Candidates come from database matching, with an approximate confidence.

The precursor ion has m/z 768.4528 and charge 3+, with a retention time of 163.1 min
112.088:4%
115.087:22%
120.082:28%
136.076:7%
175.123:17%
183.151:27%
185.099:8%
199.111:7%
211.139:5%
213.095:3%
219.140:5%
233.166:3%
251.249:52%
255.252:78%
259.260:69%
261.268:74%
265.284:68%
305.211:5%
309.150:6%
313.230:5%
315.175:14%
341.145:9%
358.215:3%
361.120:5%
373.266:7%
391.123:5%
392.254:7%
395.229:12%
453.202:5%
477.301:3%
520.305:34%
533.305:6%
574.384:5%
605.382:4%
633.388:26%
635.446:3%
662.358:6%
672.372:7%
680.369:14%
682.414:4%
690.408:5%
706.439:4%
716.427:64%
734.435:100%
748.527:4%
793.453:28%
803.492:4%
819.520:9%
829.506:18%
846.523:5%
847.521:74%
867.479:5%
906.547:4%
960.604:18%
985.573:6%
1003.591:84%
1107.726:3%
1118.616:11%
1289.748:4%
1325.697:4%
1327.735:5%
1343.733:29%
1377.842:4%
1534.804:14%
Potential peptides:
1. [TMTpro]-SQLTIIPQDPILFSGTLR	99%
Mods: a TMTpro tag on the N-terminus; Calculated monoisotopic mass: 2302.3221 Da; Error: +6.3 ppm; Share of listed intensity explained: 49%; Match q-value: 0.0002; Precursor neutral mass: 2302.337 Da
Matched peaks: y5 at 533.305, y6 at 680.369, y7 at 793.453, y8 at 906.547, y9 at 1003.591, y10 at 1118.616, y12 at 1343.733, y12++ at 672.372, b2 at 520.305, b3 at 633.388, b4 at 734.435, b5 at 847.521, b6 at 960.604, y6-H2O at 662.358, y9-H2O at 985.573, b4-H2O at 716.427, b5-H2O at 829.506, a4 at 706.439, a5 at 819.520, internal PQD at 341.145, imm R-NH3 at 112.088, imm F at 120.082

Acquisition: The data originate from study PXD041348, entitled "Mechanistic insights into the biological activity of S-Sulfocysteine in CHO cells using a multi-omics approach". The sample under study is from Cricetulus griseus. Experimental condition: run type: fraction series; strain: CHO-K1 GS; material: cells; extract: tryptic peptides, high pH reversed-phase fraction; fraction: fraction 4. The proteins were cleaved with trypsin. Acquisition instrument: timsTOF Pro.